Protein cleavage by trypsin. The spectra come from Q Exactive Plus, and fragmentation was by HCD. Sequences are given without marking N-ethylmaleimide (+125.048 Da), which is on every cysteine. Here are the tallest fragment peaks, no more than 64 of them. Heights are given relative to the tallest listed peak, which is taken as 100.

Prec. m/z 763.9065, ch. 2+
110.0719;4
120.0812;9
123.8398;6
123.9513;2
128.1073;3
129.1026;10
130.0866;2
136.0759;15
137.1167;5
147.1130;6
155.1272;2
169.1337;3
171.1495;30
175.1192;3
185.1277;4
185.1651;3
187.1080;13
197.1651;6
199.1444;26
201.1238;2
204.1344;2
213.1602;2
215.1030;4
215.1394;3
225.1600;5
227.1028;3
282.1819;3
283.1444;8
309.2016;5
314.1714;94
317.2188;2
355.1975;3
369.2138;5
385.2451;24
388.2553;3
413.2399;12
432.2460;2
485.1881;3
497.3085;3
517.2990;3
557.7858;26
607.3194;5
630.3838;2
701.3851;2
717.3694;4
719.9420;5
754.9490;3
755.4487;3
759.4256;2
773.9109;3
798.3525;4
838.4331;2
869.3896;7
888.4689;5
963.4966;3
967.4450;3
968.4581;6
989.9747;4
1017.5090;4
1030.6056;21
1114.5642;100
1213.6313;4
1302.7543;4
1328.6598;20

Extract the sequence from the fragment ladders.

The 2+ precursor ion, m/z 763.9065, has neutral mass 1525.798 Da.

y ions in order from the C-terminus, measured from water plus a proton (19.018):
y1 147.1130: +128.0952 = K
y3 317.2188: +170.1058 = possibly A + V, or G + L/I
y4 388.2553: +71.0365 = A
y5 517.2990: +129.0437 = E
y6 630.3838: +113.0848 = L/I
y7 759.4256: +129.0418 = E
y8 888.4689: +129.0433 = E
y9 1017.5090: +129.0401 = E
y10 1114.5642: +97.0552 = P
y11 1213.6313: +99.0671 = V
y12 1328.6598: +115.0285 = D
Going from the last y ion to the whole peptide (MH+): 198.15 = maybe V + V

From a start of one proton (1.007), the b ions read from the N-terminal end:
b2 199.1444: +198.1371 = maybe V + V
b3 314.1714: +115.0270 = D
b4 413.2399: +99.0685 = V

Together the steps give [gap 198.1371]DVPEEELEA[gap 170.1058]K, with each open stretch written as its mass. Read L as L or I.

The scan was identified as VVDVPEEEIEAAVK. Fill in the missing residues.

198.1371: VV, 198.137 by calculation
170.1058: AV, 170.106 by calculation
Its calculated mass is 1525.788 Da, and the precursor gives 1525.798.

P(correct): 0.99
Assigned peaks:
129.10 → y1-H2O
130.09 → y1-NH3
147.11 → y1
171.15 → a2
187.11 → internal-VD-CO
199.14 → b2
215.10 → internal-VD
227.10 → internal-PE
314.17 → b3
317.22 → y3
385.25 → a4
388.26 → y4
413.24 → b4
485.19 → internal-PEEE
517.30 → y5
557.79 → y10++
607.32 → y11++
630.38 → y6
759.43 → y7
888.47 → y8
1017.51 → y9
1114.56 → y10
1213.63 → y11
1328.66 → y12